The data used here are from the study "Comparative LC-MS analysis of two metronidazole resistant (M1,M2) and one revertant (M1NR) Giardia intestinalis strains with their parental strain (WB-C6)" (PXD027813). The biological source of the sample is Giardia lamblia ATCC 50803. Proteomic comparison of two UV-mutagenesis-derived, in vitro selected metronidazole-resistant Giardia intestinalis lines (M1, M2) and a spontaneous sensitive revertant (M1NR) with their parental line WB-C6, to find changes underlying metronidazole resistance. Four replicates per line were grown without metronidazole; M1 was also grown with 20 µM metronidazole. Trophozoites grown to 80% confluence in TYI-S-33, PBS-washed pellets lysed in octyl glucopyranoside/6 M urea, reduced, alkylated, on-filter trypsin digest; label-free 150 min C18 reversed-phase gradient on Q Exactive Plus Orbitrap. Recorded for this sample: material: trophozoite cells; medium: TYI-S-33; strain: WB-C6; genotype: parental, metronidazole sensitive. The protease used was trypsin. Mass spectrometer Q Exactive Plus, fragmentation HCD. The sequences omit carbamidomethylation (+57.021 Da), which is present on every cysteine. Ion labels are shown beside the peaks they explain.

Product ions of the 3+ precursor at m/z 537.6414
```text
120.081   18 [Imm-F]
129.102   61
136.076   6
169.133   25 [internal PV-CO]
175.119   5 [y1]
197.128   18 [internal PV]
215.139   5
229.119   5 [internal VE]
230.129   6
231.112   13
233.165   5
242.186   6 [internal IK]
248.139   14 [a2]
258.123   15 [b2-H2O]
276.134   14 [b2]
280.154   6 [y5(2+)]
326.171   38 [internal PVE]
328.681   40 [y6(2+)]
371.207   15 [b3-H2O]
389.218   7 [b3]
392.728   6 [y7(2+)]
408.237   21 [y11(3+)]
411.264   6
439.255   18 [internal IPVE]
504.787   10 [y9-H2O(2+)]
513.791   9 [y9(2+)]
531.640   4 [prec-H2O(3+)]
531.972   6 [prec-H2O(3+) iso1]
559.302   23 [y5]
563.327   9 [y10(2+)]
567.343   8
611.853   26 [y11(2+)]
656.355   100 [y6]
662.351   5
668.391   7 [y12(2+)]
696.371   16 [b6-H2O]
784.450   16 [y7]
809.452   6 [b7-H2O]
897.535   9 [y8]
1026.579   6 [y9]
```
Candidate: QFIPVEIKPPMVGR
ID confidence: 99%
Modifications: none
Elemental formula: C75H123N19O18S
Monoisotopic mass: 1609.9014 Da
Precursor error: +0.6 ppm
Share of listed intensity explained: 82%
Source protein: Ribosomal protein S15 (GL50803_0015260, A8BBP3)
Residues: 101-114
Species: Giardia intestinalis
Precursor neutral mass: 1609.902 Da
Order taken from the database: Q1-F2, P10-G13